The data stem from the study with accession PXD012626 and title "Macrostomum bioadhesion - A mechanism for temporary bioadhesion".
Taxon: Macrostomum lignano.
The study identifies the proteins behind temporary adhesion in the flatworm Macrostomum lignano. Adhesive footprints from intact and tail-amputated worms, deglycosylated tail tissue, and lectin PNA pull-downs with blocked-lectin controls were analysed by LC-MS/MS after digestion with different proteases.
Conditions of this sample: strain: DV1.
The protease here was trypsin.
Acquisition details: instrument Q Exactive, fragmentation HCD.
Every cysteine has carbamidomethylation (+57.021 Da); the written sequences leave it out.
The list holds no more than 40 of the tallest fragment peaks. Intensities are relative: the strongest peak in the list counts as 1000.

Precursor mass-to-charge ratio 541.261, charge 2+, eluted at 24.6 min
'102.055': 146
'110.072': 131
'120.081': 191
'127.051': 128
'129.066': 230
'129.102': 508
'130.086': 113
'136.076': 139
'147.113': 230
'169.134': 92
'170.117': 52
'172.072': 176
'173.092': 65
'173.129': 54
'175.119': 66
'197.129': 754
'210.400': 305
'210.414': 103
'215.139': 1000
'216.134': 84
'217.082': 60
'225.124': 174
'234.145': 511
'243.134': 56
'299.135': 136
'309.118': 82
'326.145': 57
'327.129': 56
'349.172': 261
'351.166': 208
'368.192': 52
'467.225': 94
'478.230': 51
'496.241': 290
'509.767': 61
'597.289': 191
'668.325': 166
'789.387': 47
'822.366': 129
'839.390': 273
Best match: EIGNATFDSK, 99%
Molecular formula: C46H72N12O18
Monoisotopic mass: 1080.5088 Da
Share of listed intensity explained: 63%
Backbone bonds with an ion: 7 of 9
Neutral mass: 1080.507 Da
Residues whose order the peaks leave open: E1-I2, G3-N4
Annotated peaks: a1 at 102.055, imm F at 120.081, y1-H2O at 129.102, y1-NH3 at 130.086, y1 at 147.113, int GN at 172.072, int AT at 173.092, a2 at 215.139, y2-H2O at 216.134, b2-H2O at 225.124, y2 at 234.145, b2 at 243.134, y3 at 349.172, b5-H2O at 467.225, y4-H2O at 478.230, y4 at 496.241, y5 at 597.289, y6 at 668.325, y8-NH3 at 822.366, y8 at 839.390